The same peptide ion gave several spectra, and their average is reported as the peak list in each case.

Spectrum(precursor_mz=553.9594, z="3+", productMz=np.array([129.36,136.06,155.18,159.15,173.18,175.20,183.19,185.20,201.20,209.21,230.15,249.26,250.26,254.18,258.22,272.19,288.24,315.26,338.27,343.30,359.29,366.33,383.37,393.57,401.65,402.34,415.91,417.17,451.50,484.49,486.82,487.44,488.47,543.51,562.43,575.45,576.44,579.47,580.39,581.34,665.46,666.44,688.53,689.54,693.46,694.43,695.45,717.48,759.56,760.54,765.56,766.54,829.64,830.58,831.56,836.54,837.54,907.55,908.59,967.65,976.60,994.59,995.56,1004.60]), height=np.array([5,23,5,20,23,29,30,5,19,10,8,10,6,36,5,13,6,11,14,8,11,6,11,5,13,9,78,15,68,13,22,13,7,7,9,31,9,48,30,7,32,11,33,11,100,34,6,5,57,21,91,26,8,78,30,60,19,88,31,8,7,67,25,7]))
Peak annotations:
- y1+ +R, 175.20
- y3+ +AL, 359.29
- y5+ +SE, 575.45
- y6+ +L, 688.53
- y7+ +A, 759.56
- y8+ +A, 830.58
- y9+ +H, 967.65
- y9++, 484.49
- b3+ +RME, 417.17
- b3++, 209.21
- b5+ +YL, 693.46
- b7++ +HA, 451.50
- b8++ +A, 486.82
- b9++ +L, 543.51
- b4-H2O+, 562.43
- a1+, 129.36
- y8++ or b6++, 415.91
- immonium Y, 136.06
- y5+ iso1, 576.44
- y6+ iso1, 689.54
- b5+ iso1, 694.43
- y7+ iso1, 760.54
- y8+ iso1, 831.56
Rank 1: RMEYLHAALSEALR
P(correct): 0.99
Modified residues: none
Formula: C72H118N22O21S
Calculated mass: 1658.8563 Da
Share of listed intensity explained: 45%
Stretches of unproven order: R1-E3, Y4-L5, S10-E11, A12-L13

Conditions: Sample source (organism): Zea mays. Peptides were fragmented with HCD. MS2 resolution: low (0.5 m/z tolerance).